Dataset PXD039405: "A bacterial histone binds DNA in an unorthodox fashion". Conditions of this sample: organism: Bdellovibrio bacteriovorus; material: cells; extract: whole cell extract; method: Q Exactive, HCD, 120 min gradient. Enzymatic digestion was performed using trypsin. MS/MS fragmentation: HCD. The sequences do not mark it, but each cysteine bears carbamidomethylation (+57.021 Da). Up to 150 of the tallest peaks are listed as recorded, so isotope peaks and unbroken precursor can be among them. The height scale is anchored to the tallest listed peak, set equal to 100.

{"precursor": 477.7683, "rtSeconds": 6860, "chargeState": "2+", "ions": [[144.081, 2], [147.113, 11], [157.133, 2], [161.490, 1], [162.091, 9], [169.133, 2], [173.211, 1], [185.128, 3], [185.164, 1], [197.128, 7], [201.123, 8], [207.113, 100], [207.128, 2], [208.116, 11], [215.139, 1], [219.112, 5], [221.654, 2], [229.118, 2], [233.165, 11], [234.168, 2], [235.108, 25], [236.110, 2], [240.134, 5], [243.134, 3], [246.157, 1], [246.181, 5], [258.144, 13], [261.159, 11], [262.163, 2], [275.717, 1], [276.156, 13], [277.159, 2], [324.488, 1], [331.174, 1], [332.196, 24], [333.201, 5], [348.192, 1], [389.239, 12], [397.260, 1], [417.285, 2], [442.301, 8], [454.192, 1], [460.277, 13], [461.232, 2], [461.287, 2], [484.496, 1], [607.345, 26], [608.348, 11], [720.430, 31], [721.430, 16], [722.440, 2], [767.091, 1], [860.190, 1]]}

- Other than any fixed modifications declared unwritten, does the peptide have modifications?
  None to report.

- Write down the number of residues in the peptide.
  It contains 8 residues.

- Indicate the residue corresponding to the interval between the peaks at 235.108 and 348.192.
  The observed gap, 113.084, agrees with the residue mass of leucine or isoleucine (L/I), 113.084.

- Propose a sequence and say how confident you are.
  SFLFAIEK (firm)

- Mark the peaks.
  {"207.113": "a2", "720.430": "y6", "607.345": "y5", "235.108": "b2", "332.196": "LFA internal", "721.430": "y6 M+1", "276.156": "y2", "460.277": "y4", "258.144": "y2-H2O", "389.239": "y3", "233.165": "FL-CO internal", "208.116": "a2 M+1", "147.113": "y1", "261.159": "FL internal", "608.348": "y5 M+1", "333.201": "LFA internal M+1", "219.112": "FA internal", "185.128": "AI internal", "243.134": "IE internal", "236.110": "b2 M+1", "157.133": "AI-CO internal", "262.163": "FL internal M+1", "234.168": "FL-CO internal M+1", "277.159": "y2 M+1", "722.440": "y6 M+2", "215.139": "IE-CO internal", "348.192": "b3"}

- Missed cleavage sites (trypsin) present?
  Count: 0.

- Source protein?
  DEAD-box ATP-dependent RNA helicase RhpA (rhlE, Q6MR64, Bdellovibrio bacteriovorus), residues 357 to 364.

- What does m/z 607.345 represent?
  Peak m/z 607.345 -> y5: the last 5 residues (FAIEK), charge 1+.

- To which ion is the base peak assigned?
  m/z 207.113: a2, the first 2 residues (SF), charge 1+, minus CO.